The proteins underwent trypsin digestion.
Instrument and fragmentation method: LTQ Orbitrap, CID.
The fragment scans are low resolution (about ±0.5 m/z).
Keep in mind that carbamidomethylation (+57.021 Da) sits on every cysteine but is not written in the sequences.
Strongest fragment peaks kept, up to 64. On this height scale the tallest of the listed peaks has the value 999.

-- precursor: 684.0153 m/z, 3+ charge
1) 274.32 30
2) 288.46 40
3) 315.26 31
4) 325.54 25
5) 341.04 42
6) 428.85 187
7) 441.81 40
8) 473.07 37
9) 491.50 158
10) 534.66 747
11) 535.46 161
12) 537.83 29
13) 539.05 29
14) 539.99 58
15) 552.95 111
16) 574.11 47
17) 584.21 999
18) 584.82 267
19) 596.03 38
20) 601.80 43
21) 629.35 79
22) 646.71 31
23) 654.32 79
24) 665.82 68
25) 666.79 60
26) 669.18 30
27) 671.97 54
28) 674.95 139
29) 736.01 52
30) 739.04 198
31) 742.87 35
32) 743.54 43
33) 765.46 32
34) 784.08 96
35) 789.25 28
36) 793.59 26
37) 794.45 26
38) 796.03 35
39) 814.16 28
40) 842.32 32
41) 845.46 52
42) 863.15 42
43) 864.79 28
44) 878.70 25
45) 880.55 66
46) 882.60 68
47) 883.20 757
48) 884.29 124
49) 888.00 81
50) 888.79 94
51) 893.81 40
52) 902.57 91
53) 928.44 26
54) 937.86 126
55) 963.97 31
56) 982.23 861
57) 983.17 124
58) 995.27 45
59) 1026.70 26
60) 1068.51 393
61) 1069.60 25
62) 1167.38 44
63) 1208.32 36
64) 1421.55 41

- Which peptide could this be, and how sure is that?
  - MDPETPLVVPEVNPEDLR (very high)

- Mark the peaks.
  584.21 -> y10^2, 982.23 -> b9, 883.20 -> b8, 534.66 -> y9^2, 1068.51 -> y9, 739.04 -> y13^2, 491.50 -> b9^2, 884.29 -> b8 isotope, 983.17 -> b9 isotope, 784.08 -> b7, 902.57 -> y16^2, 654.32 -> b12^2, 574.11 -> b5, 1167.38 -> y10, 1421.55 -> b13, 473.07 -> b4, 1208.32 -> b11, 842.32 -> y7, 789.25 -> y14^2, 1069.60 -> y9 isotope

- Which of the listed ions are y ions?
  y7, y9, y10, y13, y14 and y16.

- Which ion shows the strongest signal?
  Peak m/z 584.21 -> y10^2: the last 10 residues (VPEVNPEDLR), charge 2+.

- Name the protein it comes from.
  Aspartate-semialdehyde dehydrogenase (asd, A0A2T5IRF1), residues 102 to 119.